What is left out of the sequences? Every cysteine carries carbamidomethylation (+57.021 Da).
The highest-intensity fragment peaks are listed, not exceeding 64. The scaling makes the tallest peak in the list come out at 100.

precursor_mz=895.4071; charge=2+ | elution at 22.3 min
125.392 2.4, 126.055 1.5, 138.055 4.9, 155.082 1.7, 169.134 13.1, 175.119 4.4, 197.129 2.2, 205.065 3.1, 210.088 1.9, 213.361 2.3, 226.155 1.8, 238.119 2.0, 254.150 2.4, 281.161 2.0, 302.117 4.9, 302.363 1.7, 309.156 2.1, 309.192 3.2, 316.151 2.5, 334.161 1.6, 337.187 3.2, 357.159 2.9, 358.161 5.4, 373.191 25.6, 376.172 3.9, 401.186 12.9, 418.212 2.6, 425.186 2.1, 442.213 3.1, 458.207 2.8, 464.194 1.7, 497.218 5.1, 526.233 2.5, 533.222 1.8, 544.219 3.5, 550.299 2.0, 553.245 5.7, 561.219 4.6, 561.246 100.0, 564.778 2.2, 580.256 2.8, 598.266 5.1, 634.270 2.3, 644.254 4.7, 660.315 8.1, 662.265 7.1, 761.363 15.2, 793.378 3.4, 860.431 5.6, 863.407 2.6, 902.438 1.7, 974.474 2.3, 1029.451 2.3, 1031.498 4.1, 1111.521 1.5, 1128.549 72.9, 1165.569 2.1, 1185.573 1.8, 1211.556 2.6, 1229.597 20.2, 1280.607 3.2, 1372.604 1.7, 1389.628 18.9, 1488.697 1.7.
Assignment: M(+15.99)GPVCTPGNVTVPCER 0.99
Elemental formula: C72H120N22O25S3
Bond coverage: 13 of 15
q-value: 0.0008
Residues the ladder does not order: M1-G2, C14-E15
Fragment assignments: 155.082 is internal-GP, 169.134 is internal-PV-CO, 175.119 is y1, 197.129 is internal-PV, 205.065 is b2, 238.119 is b3-CH4SO, 254.150 is internal-GPV, 302.117 is b3, 337.187 is b4-CH4SO, 357.159 is internal-PVC, 373.191 is a4, 401.186 is b4, 458.207 is internal-PVCT, 464.194 is y3, 497.218 is b5-CH4SO, 533.222 is a5, 544.219 is y4-NH3, 561.219 is b5, 561.246 is y4, 564.778 is y10++, 598.266 is b6-CH4SO, 634.270 is a6, 644.254 is b6-H2O, 660.315 is y5, 662.265 is b6, 761.363 is y6, 793.378 is y14++, 860.431 is y7, 863.407 is prec-CH4SO++, 974.474 is y8, 1029.451 is b10, 1031.498 is y9, 1111.521 is y10-NH3, 1128.549 is y10, 1165.569 is b12-CH4SO, 1211.556 is b12-H2O, 1229.597 is y11, 1372.604 is y12-NH3, 1389.628 is y12, 1488.697 is y13

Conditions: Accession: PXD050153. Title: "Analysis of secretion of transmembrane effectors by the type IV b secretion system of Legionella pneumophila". The sample derives from Legionella pneumophila. Cleavage enzyme: trypsin. Acquisition details: instrument Q Exactive, fragmentation HCD.